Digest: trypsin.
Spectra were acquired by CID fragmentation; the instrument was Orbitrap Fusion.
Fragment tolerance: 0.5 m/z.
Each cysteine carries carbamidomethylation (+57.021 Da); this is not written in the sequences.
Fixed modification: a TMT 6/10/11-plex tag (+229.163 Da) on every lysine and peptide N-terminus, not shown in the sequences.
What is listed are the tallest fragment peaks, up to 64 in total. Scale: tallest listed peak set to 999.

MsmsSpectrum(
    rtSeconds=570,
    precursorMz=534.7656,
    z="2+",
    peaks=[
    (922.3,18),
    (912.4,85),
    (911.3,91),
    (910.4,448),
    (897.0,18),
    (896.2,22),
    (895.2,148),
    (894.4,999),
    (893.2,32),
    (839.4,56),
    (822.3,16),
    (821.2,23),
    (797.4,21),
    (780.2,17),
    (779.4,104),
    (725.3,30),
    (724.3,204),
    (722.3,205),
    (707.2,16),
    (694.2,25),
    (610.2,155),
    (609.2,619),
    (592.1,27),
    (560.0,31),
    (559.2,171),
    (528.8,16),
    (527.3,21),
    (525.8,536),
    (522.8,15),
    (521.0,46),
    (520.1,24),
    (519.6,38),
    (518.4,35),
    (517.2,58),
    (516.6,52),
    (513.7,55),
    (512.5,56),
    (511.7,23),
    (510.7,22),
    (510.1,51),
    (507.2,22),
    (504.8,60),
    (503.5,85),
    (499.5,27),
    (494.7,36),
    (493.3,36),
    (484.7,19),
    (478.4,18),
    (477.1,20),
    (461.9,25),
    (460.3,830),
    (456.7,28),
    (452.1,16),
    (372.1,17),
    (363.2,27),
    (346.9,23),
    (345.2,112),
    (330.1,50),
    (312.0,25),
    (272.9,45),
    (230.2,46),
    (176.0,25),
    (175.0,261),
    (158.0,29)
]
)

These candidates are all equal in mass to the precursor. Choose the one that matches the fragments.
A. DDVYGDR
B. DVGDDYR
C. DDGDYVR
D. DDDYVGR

A
Number of matched b and y ions: 11 for A, 4 for B, 7 for C and 7 for D.

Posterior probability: 99%
Fragment matches: y1 175.0 | y4 510.1 | y5 609.2 | y6 724.3 | b1 345.2 | b2 460.3 | b3 559.2 | b4 722.3 | b5 779.4 | b6 894.4 | y1-NH3 158.0 | y3-NH3 330.1 | y5-NH3 592.1 | precursor-H2O++ 525.8 | y5 isotope 610.2 | y6 isotope 725.3 | b6 isotope 895.2